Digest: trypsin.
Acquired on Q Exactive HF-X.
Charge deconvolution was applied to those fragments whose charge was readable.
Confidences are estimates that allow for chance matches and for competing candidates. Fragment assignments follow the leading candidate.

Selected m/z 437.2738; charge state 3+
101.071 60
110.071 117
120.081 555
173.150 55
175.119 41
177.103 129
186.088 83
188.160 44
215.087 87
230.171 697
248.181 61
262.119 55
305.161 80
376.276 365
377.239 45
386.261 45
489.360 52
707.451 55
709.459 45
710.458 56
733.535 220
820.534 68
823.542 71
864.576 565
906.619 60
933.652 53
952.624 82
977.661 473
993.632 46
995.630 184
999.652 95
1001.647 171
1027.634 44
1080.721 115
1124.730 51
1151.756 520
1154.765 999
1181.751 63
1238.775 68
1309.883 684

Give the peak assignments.
376.276 → y1
733.535 → y2
864.576 → y3
977.661 → y4
1124.730 → y5
1181.751 → y6
1238.775 → y7
186.088 → b3
101.071 → a2
262.119 → int. GGF
120.081 → imm F
230.171 → whole tag

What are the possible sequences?
AGGFLMK(+229.16)K(+229.16)
Estimated probability: 0.99

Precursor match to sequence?
The error is +0.2 ppm, given a calculated m/z of 437.2737.

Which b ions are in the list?
b3.